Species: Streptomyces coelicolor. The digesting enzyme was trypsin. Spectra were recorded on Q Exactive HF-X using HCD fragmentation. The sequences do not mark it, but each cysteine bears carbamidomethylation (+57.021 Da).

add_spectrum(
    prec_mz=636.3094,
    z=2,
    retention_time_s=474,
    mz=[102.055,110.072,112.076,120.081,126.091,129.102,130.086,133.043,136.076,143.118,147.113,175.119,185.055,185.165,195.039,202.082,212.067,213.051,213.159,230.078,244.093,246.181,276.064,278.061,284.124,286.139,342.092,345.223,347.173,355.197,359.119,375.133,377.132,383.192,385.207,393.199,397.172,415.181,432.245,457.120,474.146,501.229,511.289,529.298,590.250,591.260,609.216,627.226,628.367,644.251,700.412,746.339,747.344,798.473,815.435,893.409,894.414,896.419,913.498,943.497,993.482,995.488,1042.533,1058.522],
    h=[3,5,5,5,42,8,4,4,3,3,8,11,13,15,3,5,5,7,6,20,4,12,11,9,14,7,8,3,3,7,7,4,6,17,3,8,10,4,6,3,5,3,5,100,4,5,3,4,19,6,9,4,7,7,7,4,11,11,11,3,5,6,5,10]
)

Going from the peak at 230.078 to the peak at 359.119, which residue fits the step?
Here the gap is 129.041, a match for glutamate (E) with its residue mass of 129.043.

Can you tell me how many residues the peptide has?
Length: 11 residues.

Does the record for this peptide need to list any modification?
Yes. Reportable: acetylation on K5.

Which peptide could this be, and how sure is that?
DNEDK[Acetyl]VPGEVK
Confidence: secure

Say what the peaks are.
102.055 = imm(E), 126.091 = imm(K(ac)-NH3), 129.102 = y1-H2O, 130.086 = y1-NH3, 143.118 = imm(K(ac)), 147.113 = y1, 202.082 = a2, 212.067 = b2-H2O, 213.051 = b2-NH3, 230.078 = b2, 244.093 = int NE, 246.181 = y2, 284.124 = int PGE, 286.139 = int DK[Acetyl], 342.092 = b3-NH3, 359.119 = b3, 383.192 = int VPGE, 385.207 = int DK[Acetyl]V, 397.172 = int EDK[Acetyl]-H2O, 415.181 = int EDK[Acetyl], 432.245 = y4, 457.120 = b4-NH3, 474.146 = b4, 511.289 = y5-H2O, 529.298 = y5, 627.226 = b5-NH3, 628.367 = y6, 644.251 = b5, 798.473 = y7, 913.498 = y8, 1042.533 = y9

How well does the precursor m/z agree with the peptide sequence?
The calculated m/z equals 636.3093; accordingly, the error equals +0.1 ppm.